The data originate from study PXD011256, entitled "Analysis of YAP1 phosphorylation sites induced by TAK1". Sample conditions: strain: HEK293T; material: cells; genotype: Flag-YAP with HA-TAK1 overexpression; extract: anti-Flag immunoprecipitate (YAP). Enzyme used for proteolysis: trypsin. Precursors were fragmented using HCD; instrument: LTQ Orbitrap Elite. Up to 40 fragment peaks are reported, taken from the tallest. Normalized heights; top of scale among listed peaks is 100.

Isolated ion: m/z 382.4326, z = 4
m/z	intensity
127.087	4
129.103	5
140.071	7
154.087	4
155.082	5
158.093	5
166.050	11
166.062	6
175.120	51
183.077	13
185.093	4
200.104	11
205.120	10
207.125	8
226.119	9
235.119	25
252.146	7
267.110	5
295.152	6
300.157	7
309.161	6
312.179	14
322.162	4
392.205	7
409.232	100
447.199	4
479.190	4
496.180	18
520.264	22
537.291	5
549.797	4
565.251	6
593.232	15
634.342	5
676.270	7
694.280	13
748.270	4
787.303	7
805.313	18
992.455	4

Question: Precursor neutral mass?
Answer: Result 1525.701 Da; calc: (m/z − 1.00728) × 4.

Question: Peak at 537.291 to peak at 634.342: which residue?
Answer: The gap is 97.051, which matches proline (P), residue mass 97.053.

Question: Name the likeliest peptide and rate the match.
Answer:
  AQTPHEDGGPQPHR, probability 0.99

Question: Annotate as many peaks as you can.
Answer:
* 409.232 = y3
* 175.120 = y1
* 235.119 = internal PH
* 520.264 = y4-NH3
* 593.232 = internal PHEDGG
* 312.179 = y2
* 183.077 = b2-NH3
* 200.104 = b2
* 205.120 = y3^2+
* 226.119 = internal PQ
* 207.125 = internal PH-CO
* 392.205 = y3-NH3
* 309.161 = y5-NH3^2+
* 295.152 = y2-NH3
* 267.110 = internal HE
* 537.291 = y4
* 155.082 = internal GP
* 634.342 = y5
* 158.093 = y1-NH3
* 127.087 = internal GP-CO
* 479.190 = internal PHED
* 992.455 = y9

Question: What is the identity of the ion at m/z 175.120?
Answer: The ion y1 gives the peak at m/z 175.120; it corresponds to the last residue (R), charge 1+.

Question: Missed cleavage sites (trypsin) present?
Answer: Zero.

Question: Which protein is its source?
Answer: E3 ubiquitin-protein ligase TRIM56 (TRIM56, Q9BRZ2), residues 440 to 453.